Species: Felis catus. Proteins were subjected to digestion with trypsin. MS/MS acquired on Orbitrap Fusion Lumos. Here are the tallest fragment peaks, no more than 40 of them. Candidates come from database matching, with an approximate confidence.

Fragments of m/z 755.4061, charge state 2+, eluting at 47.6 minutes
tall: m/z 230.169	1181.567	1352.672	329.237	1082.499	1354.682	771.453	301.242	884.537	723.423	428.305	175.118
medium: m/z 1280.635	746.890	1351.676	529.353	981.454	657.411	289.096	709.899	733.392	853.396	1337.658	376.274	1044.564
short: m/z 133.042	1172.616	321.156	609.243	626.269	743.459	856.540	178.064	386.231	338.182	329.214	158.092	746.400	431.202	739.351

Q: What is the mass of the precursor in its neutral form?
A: With 1.00728 as the proton mass, (m/z − 1.00728) × 2 = 1508.798 Da.

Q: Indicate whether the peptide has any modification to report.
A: Yes, modified as follows: a TMT 6/10/11-plex tag on the N-terminus and carbamidomethylation on C7.

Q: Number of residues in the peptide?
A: Length: 10 residues.

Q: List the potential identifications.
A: (tmt)-VVTQNIC(cam)QYR - 0.99

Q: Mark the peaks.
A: Imm-C(cam) at 133.042 | y1-NH3+ at 158.092 | y1+ at 175.118 | cleaved tag at 230.169 | internal C(cam)Q at 289.096 | a1+ at 301.242 | y2-NH3+ at 321.156 | b1+ at 329.237 | y2+ at 338.182 | b2+ at 428.305 | b3+ at 529.353 | y4-NH3+ at 609.243 | y4+ at 626.269 | b4+ at 657.411 | y5+ at 739.351 | a5+ at 743.459 | prec-H2O++ at 746.400 | prec-NH3++ at 746.890 | b5+ at 771.453 | y6+ at 853.396 | a6+ at 856.540 | b6+ at 884.537 | y7+ at 981.454 | b7+ at 1044.564 | y8+ at 1082.499 | b8+ at 1172.616 | y9+ at 1181.567

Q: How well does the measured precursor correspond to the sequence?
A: The calculated m/z is 755.4059, so the error is +0.3 ppm.

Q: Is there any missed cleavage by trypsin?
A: There are none.